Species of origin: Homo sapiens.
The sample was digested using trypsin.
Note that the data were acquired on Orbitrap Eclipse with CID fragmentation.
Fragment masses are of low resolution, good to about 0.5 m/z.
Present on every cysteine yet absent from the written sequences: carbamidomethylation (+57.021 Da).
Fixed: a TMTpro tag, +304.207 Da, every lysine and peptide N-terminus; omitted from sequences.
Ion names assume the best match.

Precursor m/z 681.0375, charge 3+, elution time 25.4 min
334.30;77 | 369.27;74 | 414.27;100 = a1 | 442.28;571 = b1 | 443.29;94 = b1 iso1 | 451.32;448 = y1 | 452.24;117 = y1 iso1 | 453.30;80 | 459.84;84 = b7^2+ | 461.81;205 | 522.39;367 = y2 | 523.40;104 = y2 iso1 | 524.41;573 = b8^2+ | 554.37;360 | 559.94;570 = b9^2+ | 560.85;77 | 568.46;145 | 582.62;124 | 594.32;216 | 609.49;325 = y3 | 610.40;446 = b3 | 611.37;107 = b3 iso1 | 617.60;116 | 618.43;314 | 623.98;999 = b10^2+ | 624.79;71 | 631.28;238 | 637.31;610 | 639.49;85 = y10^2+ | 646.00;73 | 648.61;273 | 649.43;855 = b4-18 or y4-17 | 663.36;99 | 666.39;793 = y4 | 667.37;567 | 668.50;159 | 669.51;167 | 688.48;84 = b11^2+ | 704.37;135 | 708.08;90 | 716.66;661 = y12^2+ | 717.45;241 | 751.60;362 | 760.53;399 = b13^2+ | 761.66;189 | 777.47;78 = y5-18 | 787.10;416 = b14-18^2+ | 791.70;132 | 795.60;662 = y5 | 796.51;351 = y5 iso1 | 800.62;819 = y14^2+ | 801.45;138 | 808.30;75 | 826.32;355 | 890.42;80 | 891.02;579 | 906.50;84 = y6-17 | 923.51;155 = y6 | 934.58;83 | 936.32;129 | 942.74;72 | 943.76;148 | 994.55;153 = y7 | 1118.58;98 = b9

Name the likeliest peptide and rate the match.
#1 HPAGPPGEAQEGSAK (0.99)

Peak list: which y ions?
y1, y2, y3, y4, y5, y6, y7, y10, y12 and y14.

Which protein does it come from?
LLGL scribble cell polarity complex component 2 (LLGL2, Q6P1M3), residues 668 to 682.

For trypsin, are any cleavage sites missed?
No, none.

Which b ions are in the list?
b1, b3, b7, b8, b9, b10, b11 and b13.